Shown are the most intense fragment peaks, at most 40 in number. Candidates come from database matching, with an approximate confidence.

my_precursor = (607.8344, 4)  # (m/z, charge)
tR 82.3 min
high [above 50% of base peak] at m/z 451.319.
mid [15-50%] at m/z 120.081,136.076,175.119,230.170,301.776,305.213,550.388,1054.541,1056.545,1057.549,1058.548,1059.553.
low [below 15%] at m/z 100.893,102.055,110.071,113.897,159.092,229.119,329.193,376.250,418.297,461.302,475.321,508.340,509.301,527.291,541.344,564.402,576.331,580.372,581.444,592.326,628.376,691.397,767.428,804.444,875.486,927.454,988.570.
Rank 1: (+304.21)-GVDLDALLDMSTDDLVK(+304.21)
P(correct): 90%
Alternative assignments: none
Elemental formula: C93[13C]14H180N20[15N]4O36S | Calculated monoisotopic mass: 2427.3064 Da | Mass error: +0.9 ppm | Share of listed intensity explained: 32% | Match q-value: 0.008 | Precursor neutral mass: 2427.308 Da
Identified fragments: 451.319 is y1; 550.388 is y2; 461.302 is b2; 576.331 is b3; 804.444 is b5; 875.486 is b6; 988.570 is b7; 305.213 is cleaved tag

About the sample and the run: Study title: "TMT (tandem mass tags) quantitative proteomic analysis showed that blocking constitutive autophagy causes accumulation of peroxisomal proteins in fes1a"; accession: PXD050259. The sample derives from Arabidopsis thaliana. Sample conditions: material: seedlings; medium: MS solid medium. Proteins were proteolysed with trypsin. Instrument and fragmentation method: Q Exactive HF, HCD.